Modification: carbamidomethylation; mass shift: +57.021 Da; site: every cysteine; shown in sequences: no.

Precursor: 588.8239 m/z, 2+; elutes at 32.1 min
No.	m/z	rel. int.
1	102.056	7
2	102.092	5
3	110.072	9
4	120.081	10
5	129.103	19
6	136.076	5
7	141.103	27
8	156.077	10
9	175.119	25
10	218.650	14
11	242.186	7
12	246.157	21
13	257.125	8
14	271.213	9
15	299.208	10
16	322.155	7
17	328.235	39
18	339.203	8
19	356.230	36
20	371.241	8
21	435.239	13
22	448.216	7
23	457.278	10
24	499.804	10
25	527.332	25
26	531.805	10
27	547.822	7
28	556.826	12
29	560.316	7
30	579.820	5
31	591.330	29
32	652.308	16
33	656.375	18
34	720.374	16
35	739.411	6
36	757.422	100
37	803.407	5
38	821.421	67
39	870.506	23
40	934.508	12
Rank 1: K[GG]LTEGVLM[Oxidation]R, probability 99%
Calculated monoisotopic mass: 1175.6332 Da | Precursor error: +0.0 ppm | Intensity explained: 68% | Cleavages seen: 7 of 8 | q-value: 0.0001 | From protein: E3 ubiquitin-protein ligase RNF31 (RNF31, Q96EP0) | Organism: Homo sapiens | Measured neutral mass: 1175.633 Da | Residues whose order the peaks leave open: G5-V6
Annotated peaks:
175.119,y1
322.155,y2
435.239,y3
591.330,y5
720.374,y6
821.421,y7
934.508,y8
356.230,b2
457.278,b3
371.241,y3-CH4SO
527.332,y5-CH4SO
656.375,y6-CH4SO
757.422,y7-CH4SO
803.407,y7-H2O
870.506,y8-CH4SO
339.203,b2-NH3
328.235,a2
556.826,prec-CH4SO++
579.820,prec-H2O++
102.056,imm(E)

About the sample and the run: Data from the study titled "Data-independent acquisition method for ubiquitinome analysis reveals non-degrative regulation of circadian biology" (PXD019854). Species of origin: Homo sapiens. Recorded for this sample: strain: U2OS; material: cells; treatment: MG132 (proteasome inhibitor); dose: 10 µM; time: 4 h; medium: DMEM with 10% fetal bovine serum; extract: diGly (K-ε-GG) antibody enrichment; fraction: pool P2. Digestion: trypsin. The instrument in this experiment was Q Exactive; ions were fragmented by HCD.